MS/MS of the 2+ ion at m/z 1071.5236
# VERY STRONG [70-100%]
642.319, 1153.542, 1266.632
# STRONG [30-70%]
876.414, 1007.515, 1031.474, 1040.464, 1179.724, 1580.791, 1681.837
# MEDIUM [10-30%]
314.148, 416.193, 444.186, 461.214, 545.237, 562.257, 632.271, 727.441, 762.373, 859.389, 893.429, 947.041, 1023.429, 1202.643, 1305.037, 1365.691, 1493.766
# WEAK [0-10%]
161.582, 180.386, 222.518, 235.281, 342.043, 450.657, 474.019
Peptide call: GAANFTSQVIIM[Oxidation]NHPGQIGNG
Probability correct: 99%
Elemental formula: C91H144N28O30S | Matched intensity: 70% | Bonds covered: 10 of 20 | Specificity: one end was not made by the enzyme | Order not fixed by the main ion series: G1-N4, N13-H14, P15-G21
Peaks accounted for: 314.148 b4+; 444.186 b5-NH3+; 461.214 b5+; 545.237 b6-NH3+; 562.257 b6+; 632.271 b7-NH3+; 642.319 y7+; 859.389 b9-NH3+; 876.414 b9+; 893.429 y9+; 1023.429 y10-NH3+; 1040.464 y10+; 1153.542 y11+; 1266.632 y12+; 1365.691 y13+; 1493.766 y14+; 1580.791 y15+; 1681.837 y16+

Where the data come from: Material from Arabidopsis thaliana was analysed. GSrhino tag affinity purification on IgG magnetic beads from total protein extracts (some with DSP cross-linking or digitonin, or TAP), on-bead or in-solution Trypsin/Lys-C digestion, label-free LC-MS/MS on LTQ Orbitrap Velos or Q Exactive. Proteins were proteolysed with trypsin.